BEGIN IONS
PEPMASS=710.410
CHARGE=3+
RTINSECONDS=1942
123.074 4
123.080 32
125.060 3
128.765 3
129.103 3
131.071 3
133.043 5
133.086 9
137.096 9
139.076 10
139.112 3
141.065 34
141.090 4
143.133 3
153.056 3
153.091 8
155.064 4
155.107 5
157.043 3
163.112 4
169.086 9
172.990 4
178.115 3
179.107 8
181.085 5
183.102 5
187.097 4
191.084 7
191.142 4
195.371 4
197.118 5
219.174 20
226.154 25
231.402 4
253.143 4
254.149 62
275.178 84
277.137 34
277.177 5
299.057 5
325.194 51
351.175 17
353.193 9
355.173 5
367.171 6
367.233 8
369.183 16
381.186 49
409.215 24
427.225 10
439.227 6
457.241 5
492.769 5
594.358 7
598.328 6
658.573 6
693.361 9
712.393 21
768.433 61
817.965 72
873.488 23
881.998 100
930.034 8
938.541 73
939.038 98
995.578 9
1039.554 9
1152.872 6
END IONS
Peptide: (carb)-PILQVINIRPITTGNSPPR (strong, 90%)
PTMs: carbamylation on the N-terminus
Elemental formula: C94H161N29O27
Share of listed intensity explained: 53%
Cleavages seen: 7 of 18
From protein: Replication protein A 70 kDa DNA-binding subunit (RPA1, P27694)
Organism: Homo sapiens
Neutral mass: 2128.208 Da
Fragment assignments: 1039.55 y(10)+, 598.33 y(11)++, 768.43 y(14)++, 817.97 y(15)++, 882.00 y(16)++, 938.54 y(17)++, 141.07 b(1)+, 254.15 b(2)+, 367.23 b(3)+, 594.36 b(5)+, 439.23 y(4)-NH3+, 277.14 y(5)-NH3++, 873.49 y(16)-NH3++, 930.03 y(17)-NH3++, 226.15 a(2)+, 939.04 y(17)++ M+1

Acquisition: organism=Homo sapiens. Sample conditions: run type: fraction series; strain: HEK293; material: cells; fraction: 24. Proteolysis: trypsin. MS/MS fragmentation: HCD.